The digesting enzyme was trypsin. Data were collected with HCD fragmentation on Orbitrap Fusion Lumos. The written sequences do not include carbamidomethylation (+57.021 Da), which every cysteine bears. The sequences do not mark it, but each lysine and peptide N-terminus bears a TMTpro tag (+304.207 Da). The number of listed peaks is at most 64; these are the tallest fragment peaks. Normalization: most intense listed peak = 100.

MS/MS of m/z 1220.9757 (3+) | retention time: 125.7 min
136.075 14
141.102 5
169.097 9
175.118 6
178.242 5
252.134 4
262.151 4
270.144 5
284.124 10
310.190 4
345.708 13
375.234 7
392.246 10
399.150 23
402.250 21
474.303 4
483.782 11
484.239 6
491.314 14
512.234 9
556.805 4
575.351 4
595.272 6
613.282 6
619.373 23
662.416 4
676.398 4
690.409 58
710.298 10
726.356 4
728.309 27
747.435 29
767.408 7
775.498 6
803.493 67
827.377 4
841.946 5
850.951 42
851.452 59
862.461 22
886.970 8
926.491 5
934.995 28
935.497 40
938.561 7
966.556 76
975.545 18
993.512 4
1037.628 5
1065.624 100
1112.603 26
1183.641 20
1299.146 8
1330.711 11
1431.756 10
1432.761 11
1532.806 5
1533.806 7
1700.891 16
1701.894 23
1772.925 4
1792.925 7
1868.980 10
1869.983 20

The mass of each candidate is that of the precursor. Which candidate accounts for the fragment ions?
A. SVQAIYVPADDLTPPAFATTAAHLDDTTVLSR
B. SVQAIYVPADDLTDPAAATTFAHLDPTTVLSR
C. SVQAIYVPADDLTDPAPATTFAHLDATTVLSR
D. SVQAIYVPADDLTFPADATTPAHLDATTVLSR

The answer is C, SVQAIYVPADDLTDPAPATTFAHLDATTVLSR. The counts of b and y ions that match are 13 for A, 18 for B, 27 for C and 19 for D.

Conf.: confident
Labelled peaks: 136.08 is Y immonium; 141.10 is int PA-CO; 169.10 is int PA; 175.12 is y1; 252.13 is int PAT-H2O; 262.15 is y2; 270.14 is int PAT; 284.12 is int PAD; 375.23 is y3; 392.25 is b1; 399.15 is int PADD; 474.30 is y4; 491.31 is b2; 512.23 is int PADDL; 556.81 is y10++; 575.35 is y5; 613.28 is int PADDLT; 619.37 is b3; 662.42 is a4; 676.40 is y6; 690.41 is b4; 747.44 is y7; 775.50 is a5; 803.49 is b5; 841.95 is y16-H2O++; 850.95 is y16++; 851.45 is y16++ M+1; 862.46 is y8; 935.00 is y18++; 935.50 is y18++ M+1; 938.56 is a6; 966.56 is b6; 975.55 is y9; 1037.63 is a7; 1065.62 is b7; 1112.60 is y10; 1183.64 is y11; 1330.71 is y12; 1431.76 is y13; 1432.76 is y13 M+1; 1532.81 is y14; 1533.81 is y14 M+1; 1700.89 is y16; 1701.89 is y16 M+1; 1792.93 is b14; 1868.98 is y18; 1869.98 is y18 M+1